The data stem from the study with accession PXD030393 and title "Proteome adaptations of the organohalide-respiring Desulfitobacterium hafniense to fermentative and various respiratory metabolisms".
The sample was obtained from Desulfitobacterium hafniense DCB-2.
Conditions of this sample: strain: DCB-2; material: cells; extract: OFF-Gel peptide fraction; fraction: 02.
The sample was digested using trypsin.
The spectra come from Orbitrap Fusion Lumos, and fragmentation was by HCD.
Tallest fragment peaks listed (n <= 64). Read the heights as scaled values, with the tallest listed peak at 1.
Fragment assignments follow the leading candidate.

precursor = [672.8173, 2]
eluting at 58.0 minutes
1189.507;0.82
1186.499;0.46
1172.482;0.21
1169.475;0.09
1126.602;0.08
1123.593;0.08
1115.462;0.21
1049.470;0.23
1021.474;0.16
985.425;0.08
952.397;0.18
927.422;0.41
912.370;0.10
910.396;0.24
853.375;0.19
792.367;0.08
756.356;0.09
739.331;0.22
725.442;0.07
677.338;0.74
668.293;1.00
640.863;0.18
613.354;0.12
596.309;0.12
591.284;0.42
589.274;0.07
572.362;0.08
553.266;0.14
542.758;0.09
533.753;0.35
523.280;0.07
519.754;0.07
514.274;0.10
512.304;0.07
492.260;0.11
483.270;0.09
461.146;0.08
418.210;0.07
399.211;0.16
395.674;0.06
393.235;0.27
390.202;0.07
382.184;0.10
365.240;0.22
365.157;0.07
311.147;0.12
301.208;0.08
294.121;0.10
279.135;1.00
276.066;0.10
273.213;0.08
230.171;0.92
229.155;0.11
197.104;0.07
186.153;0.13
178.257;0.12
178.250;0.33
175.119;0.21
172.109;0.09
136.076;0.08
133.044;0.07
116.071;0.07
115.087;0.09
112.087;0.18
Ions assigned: 279.135 = y2 +PY, 492.260 = y4 +GR, 677.338 = y6 +AN, 792.367 = y7 +D, 952.397 = y8 +C(+57.02), 393.235 = b1 +(+229.16)-Y, 553.266 = b2 +C(+57.02), 668.293 = b3 +D, 739.331 = b4 +A, 853.375 = b5 +N, 910.396 = b6 +G, 533.753 = b7++ +R, 418.210 = y3-NH3, 589.274 = y5-NH3, 1049.470 = b7-NH3, 365.240 = a1, 276.066 = int. C(+57.02)D, 399.211 = int. ANGR, 461.146 = int. C(+57.02)DAN, 112.087 = Imm-R-NH3, 133.044 = Imm-C(cam), 136.076 = Imm-Y, 230.171 = tag ion
ID: (+229.16)-YC(+57.02)DANGRPY [0.99]
Modified residues: a TMT 6/10/11-plex tag on the N-terminus and carbamidomethylation on C2
Elemental formula: C55[13C]4H86N15[15N]O18S
Backbone bonds with an ion: 7 of 8
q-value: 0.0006
Precursor neutral mass: 1343.620 Da
Peptide ends: one end was not made by the enzyme
Residues the ladder does not order: P8-Y9